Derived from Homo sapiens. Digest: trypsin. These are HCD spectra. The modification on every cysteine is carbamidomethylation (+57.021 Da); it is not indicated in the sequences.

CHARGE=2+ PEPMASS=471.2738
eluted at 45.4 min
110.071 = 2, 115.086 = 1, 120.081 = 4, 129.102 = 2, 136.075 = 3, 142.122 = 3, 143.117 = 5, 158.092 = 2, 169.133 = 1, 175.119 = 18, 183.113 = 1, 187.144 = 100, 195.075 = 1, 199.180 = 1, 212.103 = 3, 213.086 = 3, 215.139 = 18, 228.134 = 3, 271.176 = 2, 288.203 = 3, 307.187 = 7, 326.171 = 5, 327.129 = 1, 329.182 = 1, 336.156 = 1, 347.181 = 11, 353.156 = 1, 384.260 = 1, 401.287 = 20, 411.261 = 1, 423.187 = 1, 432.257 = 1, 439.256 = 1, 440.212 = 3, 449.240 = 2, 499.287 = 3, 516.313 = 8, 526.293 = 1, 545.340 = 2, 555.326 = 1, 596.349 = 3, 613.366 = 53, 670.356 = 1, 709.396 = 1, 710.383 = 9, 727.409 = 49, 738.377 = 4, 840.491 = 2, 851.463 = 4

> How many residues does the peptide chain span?
Its length is 8 residues.

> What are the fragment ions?
ion	m/z
y1 +R	175.119
y2 +I	288.203
y3 +L	401.287
y4 +D	516.313
y5 +P	613.366
y5(2+)	307.187
y6 +N	727.409
y7 +L	840.491
b2 +TL	215.139
b3 +N	329.182
y1-17	158.092
y2-17	271.176
y3-17	384.260
y4-17	499.287
y6-18	709.396
y6-17	710.383
a2	187.144
int. NP	212.103
int. PD	213.086
int. LN	228.134
int. PDL	326.171
int. NPD	327.129
int. PDLI	439.256
int. LNPD	440.212

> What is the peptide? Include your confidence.
TLNPDLIR (prob. 0.99)